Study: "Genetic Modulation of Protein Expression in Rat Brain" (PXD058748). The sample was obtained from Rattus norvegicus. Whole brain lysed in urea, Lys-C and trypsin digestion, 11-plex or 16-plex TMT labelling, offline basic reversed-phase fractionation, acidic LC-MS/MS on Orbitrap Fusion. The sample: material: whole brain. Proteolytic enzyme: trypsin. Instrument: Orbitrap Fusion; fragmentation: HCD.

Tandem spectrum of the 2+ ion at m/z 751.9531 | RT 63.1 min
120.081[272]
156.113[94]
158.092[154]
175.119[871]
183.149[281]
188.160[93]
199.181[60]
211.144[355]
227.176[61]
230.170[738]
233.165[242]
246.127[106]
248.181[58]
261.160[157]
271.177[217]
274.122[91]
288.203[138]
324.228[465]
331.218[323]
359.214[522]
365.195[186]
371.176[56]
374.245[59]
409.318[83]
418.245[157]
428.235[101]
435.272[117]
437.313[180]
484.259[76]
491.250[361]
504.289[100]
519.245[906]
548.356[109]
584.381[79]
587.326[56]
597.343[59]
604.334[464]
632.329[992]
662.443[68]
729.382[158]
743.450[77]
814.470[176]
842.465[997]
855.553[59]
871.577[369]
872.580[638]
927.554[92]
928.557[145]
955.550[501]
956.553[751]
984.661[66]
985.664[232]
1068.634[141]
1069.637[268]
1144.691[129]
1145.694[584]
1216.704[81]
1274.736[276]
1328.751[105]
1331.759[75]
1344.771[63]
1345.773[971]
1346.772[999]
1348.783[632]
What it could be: {"(+229.16)-EC(+57.02)LPLIIFLR": 0.99}
Modified residues: a TMT 6/10/11-plex tag on the N-terminus and carbamidomethylation on C2 | Precursor mass error: +1.5 ppm | Intensity explained: 60% | Cleavages seen: 9 of 9 | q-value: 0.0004 | Organism: Rattus norvegicus
Labelled peaks:
120.081[272] immonium F
156.113[94] n/a
158.092[154] y1-NH3
175.119[871] y1
183.149[281] internal LP-CO
188.160[93] n/a
199.181[60] internal LI-CO
211.144[355] internal LP
227.176[61] internal LI
230.170[738] tag ion
233.165[242] internal IF-CO
246.127[106] internal C(+57.02)L-CO
248.181[58] n/a
261.160[157] internal IF
271.177[217] y2-NH3
274.122[91] internal C(+57.02)L
288.203[138] y2
324.228[465] internal LPL
331.218[323] n/a
359.214[522] b1
365.195[186] n/a
371.176[56] internal C(+57.02)LP
374.245[59] internal IIF
409.318[83] n/a
418.245[157] y3-NH3
428.235[101] n/a
435.272[117] y3
437.313[180] internal LPLI
484.259[76] internal C(+57.02)LPL
491.250[361] a2
504.289[100] n/a
519.245[906] b2
548.356[109] y4
584.381[79] internal PLIIF
587.326[56] n/a
597.343[59] n/a
604.334[464] a3
632.329[992] b3
662.443[68] n/a
729.382[158] b4
743.450[77] n/a
814.470[176] a5
842.465[997] b5
855.553[59] n/a
871.577[369] y7
872.580[638] n/a
927.554[92] a6
928.557[145] n/a
955.550[501] b6
956.553[751] n/a
984.661[66] y8
985.664[232] n/a
1068.634[141] b7
1069.637[268] n/a
1144.691[129] y9
1145.694[584] n/a
1216.704[81] n/a
1274.736[276] n/a
1328.751[105] n/a
1331.759[75] n/a
1344.771[63] n/a
1345.773[971] n/a
1346.772[999] n/a
1348.783[632] n/a